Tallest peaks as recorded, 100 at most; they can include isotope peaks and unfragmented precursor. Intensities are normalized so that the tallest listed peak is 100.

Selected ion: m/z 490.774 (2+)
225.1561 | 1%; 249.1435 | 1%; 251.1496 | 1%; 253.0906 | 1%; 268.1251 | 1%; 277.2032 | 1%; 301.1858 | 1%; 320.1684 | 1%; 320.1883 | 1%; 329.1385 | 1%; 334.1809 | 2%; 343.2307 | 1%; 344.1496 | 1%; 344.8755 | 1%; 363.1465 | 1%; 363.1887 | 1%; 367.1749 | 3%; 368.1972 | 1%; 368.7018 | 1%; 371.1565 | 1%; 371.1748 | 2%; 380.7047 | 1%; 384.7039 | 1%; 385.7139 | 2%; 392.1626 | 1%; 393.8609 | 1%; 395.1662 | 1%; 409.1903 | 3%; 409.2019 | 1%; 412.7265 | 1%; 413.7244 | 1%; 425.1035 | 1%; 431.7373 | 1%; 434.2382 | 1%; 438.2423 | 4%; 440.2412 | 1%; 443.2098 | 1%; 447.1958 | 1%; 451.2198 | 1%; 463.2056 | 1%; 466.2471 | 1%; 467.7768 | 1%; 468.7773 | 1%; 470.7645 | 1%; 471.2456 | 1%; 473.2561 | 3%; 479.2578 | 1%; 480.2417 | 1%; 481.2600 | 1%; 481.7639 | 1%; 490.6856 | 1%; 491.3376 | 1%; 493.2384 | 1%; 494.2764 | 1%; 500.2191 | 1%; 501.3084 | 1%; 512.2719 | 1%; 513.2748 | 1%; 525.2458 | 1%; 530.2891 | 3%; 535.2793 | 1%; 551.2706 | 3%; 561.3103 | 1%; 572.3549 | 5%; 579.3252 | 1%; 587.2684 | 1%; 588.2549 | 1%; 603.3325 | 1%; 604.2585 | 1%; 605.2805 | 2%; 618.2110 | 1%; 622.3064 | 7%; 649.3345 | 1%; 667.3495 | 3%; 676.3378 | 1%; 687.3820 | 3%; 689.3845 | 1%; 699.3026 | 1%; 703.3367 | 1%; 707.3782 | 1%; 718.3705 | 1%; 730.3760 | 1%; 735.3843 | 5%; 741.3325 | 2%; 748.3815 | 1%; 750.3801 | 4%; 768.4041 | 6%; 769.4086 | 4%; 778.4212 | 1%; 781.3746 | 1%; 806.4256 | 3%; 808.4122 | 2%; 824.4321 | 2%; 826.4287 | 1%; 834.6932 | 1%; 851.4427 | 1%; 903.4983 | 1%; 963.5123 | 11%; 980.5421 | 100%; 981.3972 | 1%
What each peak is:
ion	m/z
b7 2+	368.1972
b3-NH3	392.1626
b3	409.1903
y8 2+	412.7265
b4-NH3	463.2056
y5	501.3084
b5	551.2706
y6	572.3549
b6-NH3	605.2805
b6	622.3064
y7	687.3820
b7-NH3	718.3705
b7	735.3843
b8	806.4256
y8	824.4321
prec	980.5421
Top hit: RHDAAALAR [very strong]
Mods: none
Formula: C40H69N17O12
Bond coverage: 8 of 8
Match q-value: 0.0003
From protein: Ubiquinone biosynthesis protein COQ9 (CCNA_03405, A0A0H3CD66)
Measured neutral mass: 979.533 Da
Order taken from the database: none

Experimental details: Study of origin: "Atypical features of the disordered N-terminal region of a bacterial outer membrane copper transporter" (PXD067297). The sample was prepared from Caulobacter vibrioides NA1000. Sample details: strain: NA1000; medium: PYE. Digested with trypsin. Instrument | timsTOF Pro.